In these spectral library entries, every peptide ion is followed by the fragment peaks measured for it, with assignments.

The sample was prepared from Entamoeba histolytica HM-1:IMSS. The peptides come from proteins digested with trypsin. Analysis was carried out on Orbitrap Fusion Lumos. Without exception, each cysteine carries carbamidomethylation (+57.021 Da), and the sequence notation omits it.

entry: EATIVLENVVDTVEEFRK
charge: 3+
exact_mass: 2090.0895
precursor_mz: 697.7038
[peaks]
155.082/0.135
169.133/0.091
173.092/0.327 [a2]
183.077/0.196 [b2-H2O]
185.165/0.257 [internal IV-CO]
186.124/0.148 [internal NV-CO]
187.144/0.395 [internal TI-CO]
201.087/0.222 [b2]
201.124/0.100 [internal TV]
213.160/0.208 [internal IV]
214.119/0.069 [internal NV]
215.139/0.229 [internal TI]
229.118/0.067 [internal VE]
243.135/0.202 [internal LE]
244.093/0.134 [internal EN]
244.214/0.115
256.129/0.052
266.114/0.150
268.166/0.067
284.124/0.399 [b3-H2O]
297.156/0.049
300.203/0.103
302.135/0.224 [b3]
303.213/0.061 [y2]
314.208/0.094 [internal TIV]
325.151/0.061 [internal ENV-H2O]
342.202/0.067 [internal VLE]
343.161/0.122 [internal ENV]
351.203/0.271
357.176/0.266 [internal LEN]
369.213/0.284
379.198/0.142
397.209/0.346 [b4-H2O]
428.251/0.095
450.282/0.080 [y3]
456.246/0.255 [internal VLEN]
496.276/0.096 [b5-H2O]
510.292/0.048
527.320/0.066
555.314/0.148
561.789/0.065 [y9++]
579.326/0.104 [y4]
611.328/0.052 [y10++]
668.347/0.151 [y11++]
708.366/0.332 [y5]
715.353/0.061
723.864/0.074 [y12-H2O++]
732.869/0.226 [y12++]
789.411/0.389 [y13++]
807.436/0.125 [y6]
838.948/0.325 [y14++]
908.484/0.419 [y7]
910.477/0.055
951.513/0.057 [b9-H2O]
994.477/0.097
1005.495/0.055 [y8-H2O]
1006.487/0.099 [y8-NH3]
1023.507/0.871 [y8]
1104.567/0.076 [y9-H2O]
1122.578/1.000 [y9]
1221.644/0.190 [y10]
1335.683/0.161 [y11]
1464.743/0.130 [y12]
1577.828/0.098 [y13]
Certainty: 99%

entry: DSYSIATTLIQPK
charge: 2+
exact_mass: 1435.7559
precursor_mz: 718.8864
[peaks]
157.133/0.098
159.091/0.096
173.128/0.121
175.071/0.095 [a2]
175.119/0.322
180.040/0.106
185.164/0.119
187.144/0.100
199.181/0.088
201.123/0.141
203.066/0.155 [b2]
215.139/0.141
217.082/0.130
223.108/0.086
226.155/0.112 [y2-H2O]
233.165/0.152
244.166/0.560 [y2]
244.213/1.000
249.160/0.307
251.102/0.106
261.159/0.085
262.086/0.080
267.073/0.133
267.116/0.182
277.155/0.174
294.181/0.140
300.203/0.498
320.124/0.089
348.120/0.295 [b3-H2O]
352.162/0.281
354.213/0.169 [y3-H2O]
355.197/0.232 [y3-NH3]
369.214/0.088
372.225/0.174 [y3]
380.157/0.087
387.225/0.119 [internal IATT]
397.293/0.095
417.141/0.087
417.301/0.088
435.151/0.516 [b4-H2O]
453.161/0.123 [b4]
458.244/0.145
485.310/0.092 [y4]
500.308/0.101
619.345/0.138
626.399/0.156
699.440/0.126 [y6]
701.402/0.094
757.272/0.131
784.491/0.171
785.495/0.231
800.487/0.299 [y7]
815.399/0.112
817.414/0.080
826.429/0.228
871.524/0.623 [y8]
928.480/0.232
932.552/0.092
941.456/0.080
984.606/0.166 [y9]
1028.584/0.098
1057.525/0.122
1071.640/0.273 [y10]
1159.563/0.108
Certainty: 99%

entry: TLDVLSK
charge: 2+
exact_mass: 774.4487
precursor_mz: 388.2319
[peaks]
84.044/0.069
84.081/0.089 [immonium K-NH3]
86.096/0.336 [immonium L/I]
101.071/0.082
110.071/0.016
120.081/0.028
129.102/0.100 [y1-H2O]
130.086/0.044 [y1-NH3]
136.076/0.026
142.123/0.019
143.118/0.044
147.113/0.101 [y1]
169.134/0.025
175.119/0.023
185.165/0.011
187.108/0.051 [internal DV-CO]
187.144/1.000 [a2]
197.128/0.020 [b2-H2O]
201.123/0.040 [internal LS]
215.103/0.111 [internal DV]
215.139/0.094 [b2]
216.134/0.045 [y2-H2O]
229.118/0.017 [internal LD]
234.145/0.274 [y2]
244.213/0.049
300.202/0.011
328.186/0.091 [internal LDV]
329.218/0.017 [y3-H2O]
330.166/0.035 [b3]
347.229/0.153 [y3]
415.217/0.027 [internal DVLS]
446.297/0.078 [y4]
543.312/0.019 [y5-H2O]
544.303/0.011 [y5-NH3]
561.323/0.439 [y5]
674.407/0.114 [y6]
Certainty: 99%